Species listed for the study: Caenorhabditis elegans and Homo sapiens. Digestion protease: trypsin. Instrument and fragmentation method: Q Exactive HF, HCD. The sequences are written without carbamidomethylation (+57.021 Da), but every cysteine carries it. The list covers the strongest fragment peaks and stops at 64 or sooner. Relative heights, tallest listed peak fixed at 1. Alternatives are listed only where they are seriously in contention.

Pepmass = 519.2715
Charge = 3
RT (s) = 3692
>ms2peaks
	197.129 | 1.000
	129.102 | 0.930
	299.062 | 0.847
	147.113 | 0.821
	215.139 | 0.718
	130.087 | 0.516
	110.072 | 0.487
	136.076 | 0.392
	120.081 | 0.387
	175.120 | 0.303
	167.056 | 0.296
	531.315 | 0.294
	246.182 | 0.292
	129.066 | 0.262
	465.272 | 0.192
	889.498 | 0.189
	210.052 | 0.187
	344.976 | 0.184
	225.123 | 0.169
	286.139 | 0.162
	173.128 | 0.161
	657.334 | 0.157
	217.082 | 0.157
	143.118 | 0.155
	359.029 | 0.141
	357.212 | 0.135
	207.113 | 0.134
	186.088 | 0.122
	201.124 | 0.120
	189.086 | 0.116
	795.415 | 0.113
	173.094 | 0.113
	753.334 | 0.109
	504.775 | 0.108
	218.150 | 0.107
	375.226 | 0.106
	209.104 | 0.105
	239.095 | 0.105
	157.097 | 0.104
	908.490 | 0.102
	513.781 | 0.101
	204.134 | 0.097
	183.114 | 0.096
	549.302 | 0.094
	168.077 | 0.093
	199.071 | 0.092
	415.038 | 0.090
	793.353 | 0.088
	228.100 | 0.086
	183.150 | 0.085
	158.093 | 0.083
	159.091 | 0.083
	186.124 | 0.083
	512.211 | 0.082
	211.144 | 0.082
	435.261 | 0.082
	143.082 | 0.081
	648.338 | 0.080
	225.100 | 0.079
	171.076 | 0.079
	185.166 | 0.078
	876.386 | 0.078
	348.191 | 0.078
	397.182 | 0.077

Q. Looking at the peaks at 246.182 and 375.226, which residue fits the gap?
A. The distance between the peaks is 129.044, which fits the residue mass of glutamate (E), 129.043.

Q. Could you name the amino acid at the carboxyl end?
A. Lysine, written K.

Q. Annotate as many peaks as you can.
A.
129.102,y1-H2O
147.113,y1
215.139,a2
130.087,y1-NH3
110.072,Imm-H
531.315,y5
246.182,y2
889.498,y9
225.123,b2-H2O
286.139,internal GVE
657.334,y13++
357.212,y3-H2O
504.775,y10-H2O++
375.226,y3
513.781,y10++
549.302,y11++
793.353,b8-H2O
648.338,y13-H2O++
397.182,b8-H2O++

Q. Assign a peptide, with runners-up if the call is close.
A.
1. EISEAHSGTIGVEVK [near certain]

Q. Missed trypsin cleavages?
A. No.